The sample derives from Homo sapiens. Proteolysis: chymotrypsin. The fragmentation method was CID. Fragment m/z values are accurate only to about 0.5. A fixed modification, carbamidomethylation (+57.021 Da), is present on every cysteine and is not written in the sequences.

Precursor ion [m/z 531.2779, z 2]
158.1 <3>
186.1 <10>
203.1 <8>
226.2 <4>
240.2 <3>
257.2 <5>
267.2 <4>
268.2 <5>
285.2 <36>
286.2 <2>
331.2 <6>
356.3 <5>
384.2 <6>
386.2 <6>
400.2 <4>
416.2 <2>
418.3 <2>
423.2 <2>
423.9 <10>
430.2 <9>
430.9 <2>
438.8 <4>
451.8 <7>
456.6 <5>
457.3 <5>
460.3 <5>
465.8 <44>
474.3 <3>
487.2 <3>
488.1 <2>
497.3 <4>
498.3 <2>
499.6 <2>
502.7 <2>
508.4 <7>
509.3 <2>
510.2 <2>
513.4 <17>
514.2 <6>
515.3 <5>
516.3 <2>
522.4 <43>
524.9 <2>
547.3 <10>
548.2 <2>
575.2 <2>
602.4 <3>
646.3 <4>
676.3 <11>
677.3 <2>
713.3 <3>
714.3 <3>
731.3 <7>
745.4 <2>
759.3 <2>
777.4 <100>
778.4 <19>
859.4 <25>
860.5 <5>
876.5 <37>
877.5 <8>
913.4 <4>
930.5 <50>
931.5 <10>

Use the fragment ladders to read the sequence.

For the precursor at m/z 531.2779 in charge state 2+, the neutral mass is 1060.541 Da.

y ions in order from the C-terminus, measured from water plus a proton (19.018):
y2 203.1: +184.1 = tentatively A + L/I, or P + S, order unknown
y3 331.2: +128.1 = K/Q
y4 460.3: +129.1 = E
y5 547.3: +87.0 = S
y6 676.3: +129.0 = E
y7 777.4: +101.1 = T
y8 876.5: +99.1 = V
From the last y ion to the whole peptide (MH+): 185.0 = tentatively A + N, or G + K/Q, order unknown

b series, N-terminal end first, starting from the mass of a proton (1.007):
b2 186.1: +185.1 = tentatively A + N, or G + K/Q, order unknown
b3 285.2: +99.1 = V
b4 386.2: +101.0 = T
b5 515.3: +129.1 = E
b6 602.4: +87.1 = S
b7 731.3: +128.9 = E
b8 859.4: +128.1 = K/Q
b9 930.5: +71.1 = A
Gap from the last b ion to MH+ - H2O: 113.0 = L/I

The steps fix [gap 185.1]VTESE(K/Q)AL, where a mass stands for residues that they leave open. Mass does not tell L from I, so L stands for either.

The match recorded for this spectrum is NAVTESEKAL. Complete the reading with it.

The gap of 185.1 is NA, calculated 185.080.
The whole peptide comes to 1060.540 Da, against 1060.541 measured.

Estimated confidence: 0.99
Explained peaks: 203.1 = y(2), 331.2 = y(3), 460.3 = y(4), 547.3 = y(5), 676.3 = y(6), 777.4 = y(7), 876.5 = y(8), 438.8 = y(8)(2+), 474.3 = y(9)(2+), 186.1 = b(2), 285.2 = b(3), 386.2 = b(4), 515.3 = b(5), 602.4 = b(6), 731.3 = b(7), 859.4 = b(8), 930.5 = b(9), 465.8 = b(9)(2+), 759.3 = y(7)-18, 267.2 = b(3)-18, 268.2 = b(3)-17, 497.3 = b(5)-18, 713.3 = b(7)-18, 913.4 = b(9)-17, 158.1 = a(2), 257.2 = a(3), 522.4 = prec-18(2+), 516.3 = b(5) M+1, 548.2 = y(5) M+1, 677.3 = y(6) M+1, 778.4 = y(7) M+1, 860.5 = b(8) M+1, 877.5 = y(8) M+1, 931.5 = b(9) M+1